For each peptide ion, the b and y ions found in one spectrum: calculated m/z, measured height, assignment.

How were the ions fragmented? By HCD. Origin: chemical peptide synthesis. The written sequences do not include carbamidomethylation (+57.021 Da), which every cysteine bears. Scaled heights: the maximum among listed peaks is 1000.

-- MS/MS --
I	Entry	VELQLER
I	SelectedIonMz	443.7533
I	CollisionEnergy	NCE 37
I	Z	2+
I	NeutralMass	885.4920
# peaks
175.119: 510 = y1
229.118: 480 = b2
304.162: 130 = y2
417.246: 330 = y3
545.304: 400 = y4
658.388: 1000 = y5
787.431: 480 = y6

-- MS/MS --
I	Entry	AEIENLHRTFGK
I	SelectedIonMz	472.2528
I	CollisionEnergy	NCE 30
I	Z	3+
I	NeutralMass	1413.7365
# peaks
147.113: 200 = y1
201.087: 370 = b2
204.134: 90 = y2
314.171: 20 = b3
351.203: 60 = y3
373.209: 110 = y6 2+
429.751: 70 = y7 2+
452.250: 60 = y4
486.772: 320 = y8 2+
551.294: 360 = y9 2+
607.836: 1000 = y10 2+
672.357: 250 = y11 2+
745.410: 310 = y6
858.494: 60 = y7
972.537: 100 = y8

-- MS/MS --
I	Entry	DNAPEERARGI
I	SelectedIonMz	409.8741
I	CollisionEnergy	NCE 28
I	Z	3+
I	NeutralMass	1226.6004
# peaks
230.077: 200 = b2
286.685: 30 = y5 2+
301.114: 20 = b3
351.206: 140 = y6 2+
415.728: 320 = y7 2+
464.254: 1000 = y8 2+
499.773: 620 = y9 2+
556.794: 60 = y10 2+

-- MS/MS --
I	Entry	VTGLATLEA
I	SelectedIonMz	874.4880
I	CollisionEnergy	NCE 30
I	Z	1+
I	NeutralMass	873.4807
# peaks
201.123: 667 = b2
219.098: 611 = y2
258.145: 694 = b3
332.182: 333 = y3
371.229: 1000 = b4
433.229: 194 = y4
442.266: 944 = b5
504.266: 167 = y5
543.314: 889 = b6
656.398: 639 = b7
785.440: 361 = b8

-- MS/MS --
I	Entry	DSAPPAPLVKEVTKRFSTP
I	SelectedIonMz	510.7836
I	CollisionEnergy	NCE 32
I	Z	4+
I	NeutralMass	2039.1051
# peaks
116.071: 480 = y1
203.066: 220 = b2
217.118: 30 = y2
274.103: 30 = b3
371.156: 20 = b4
418.735: 10 = y7 2+
468.269: 30 = y8 2+
501.296: 170 = y13 3+
524.975: 20 = y14 3+
532.790: 30 = y9 2+
557.326: 310 = y15 3+
589.677: 1000 = y16 3+
596.838: 40 = y10 2+
607.320: 30 = y5
646.372: 50 = y11 2+
702.914: 40 = y12 2+
735.415: 30 = y6
751.440: 320 = y13 2+
786.959: 100 = y14 2+
835.485: 400 = y15 2+
935.531: 30 = y8
1064.573: 30 = y9
1192.668: 10 = y10

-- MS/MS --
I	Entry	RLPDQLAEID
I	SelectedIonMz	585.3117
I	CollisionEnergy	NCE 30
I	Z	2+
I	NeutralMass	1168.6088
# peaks
134.045: 70 = y1
247.129: 270 = y2
270.192: 40 = b2
305.669: 50 = b5 2+
362.211: 200 = b6 2+
376.171: 20 = y3
397.730: 180 = b7 2+
462.251: 130 = b8 2+
482.272: 60 = b4
518.793: 20 = b9 2+
610.331: 200 = b5
723.415: 220 = b6
794.452: 270 = b7
923.495: 1000 = b8
1036.579: 20 = b9

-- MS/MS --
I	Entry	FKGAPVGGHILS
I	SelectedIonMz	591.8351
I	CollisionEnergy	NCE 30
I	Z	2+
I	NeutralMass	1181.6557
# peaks
106.050: 190 = y1
110.071: 90 = immonium H
219.134: 160 = y2
276.171: 500 = b2
332.218: 20 = y3
333.192: 70 = b3
390.224: 20 = y8 2+
404.229: 350 = b4
426.230: 1000 = b9 2+
469.277: 330 = y4
482.772: 720 = b10 2+
518.301: 170 = y11 2+
526.298: 40 = y5
539.314: 560 = b11 2+
583.320: 190 = y6
600.350: 40 = b6
657.372: 20 = b7
682.388: 40 = y7
714.393: 60 = b8
779.441: 810 = y8
850.478: 60 = y9
851.452: 340 = b9
907.500: 610 = y10
964.536: 140 = b10

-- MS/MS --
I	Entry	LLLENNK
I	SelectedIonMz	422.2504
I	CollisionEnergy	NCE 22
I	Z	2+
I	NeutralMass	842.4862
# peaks
227.175: 370 = b2
261.156: 10 = y2
309.166: 50 = y5 2+
340.259: 20 = b3
365.708: 30 = y6 2+
375.199: 50 = y3
504.241: 140 = y4
617.325: 1000 = y5
730.409: 150 = y6